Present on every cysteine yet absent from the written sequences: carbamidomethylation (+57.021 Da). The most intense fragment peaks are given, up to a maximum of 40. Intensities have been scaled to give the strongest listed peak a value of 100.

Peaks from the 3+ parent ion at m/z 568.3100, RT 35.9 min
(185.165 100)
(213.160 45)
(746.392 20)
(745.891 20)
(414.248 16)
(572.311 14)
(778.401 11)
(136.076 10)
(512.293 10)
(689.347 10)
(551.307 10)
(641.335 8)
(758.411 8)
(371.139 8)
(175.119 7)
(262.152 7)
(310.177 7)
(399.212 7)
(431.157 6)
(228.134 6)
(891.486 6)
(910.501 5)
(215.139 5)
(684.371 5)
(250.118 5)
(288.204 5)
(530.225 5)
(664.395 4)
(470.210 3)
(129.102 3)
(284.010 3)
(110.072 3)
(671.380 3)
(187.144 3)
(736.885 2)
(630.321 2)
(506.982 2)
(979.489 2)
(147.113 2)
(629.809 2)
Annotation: 175.119: y1, 262.152: y2, 399.212: y3, 512.293: y4, 641.335: y5, 778.401: y6, 891.486: y7, 689.347: y11++, 745.891: y12++, 213.160: b2, 629.809: y10-H2O++, 630.321: y10-NH3++, 736.885: y12-H2O++, 185.165: a2, 187.144: int(LT-CO), 215.139: int(LT), 110.072: immonium H, 746.392: y12++ M+1
Leading candidate: LVLTQEQLHQ(deam)LHSR
ID confidence: confident, 99%
Alternative assignments: none close
Modifications: deamidation on Q10
Calculated monoisotopic mass: 1701.9162 Da
Mass error: -4.7 ppm
Share of listed intensity explained: 67%
Bond coverage: 9 of 13
Protein's organism: Homo sapiens
Neutral mass: 1701.908 Da

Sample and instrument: The origin of the sample is Homo sapiens. enzyme=trypsin. Dissociation method: HCD.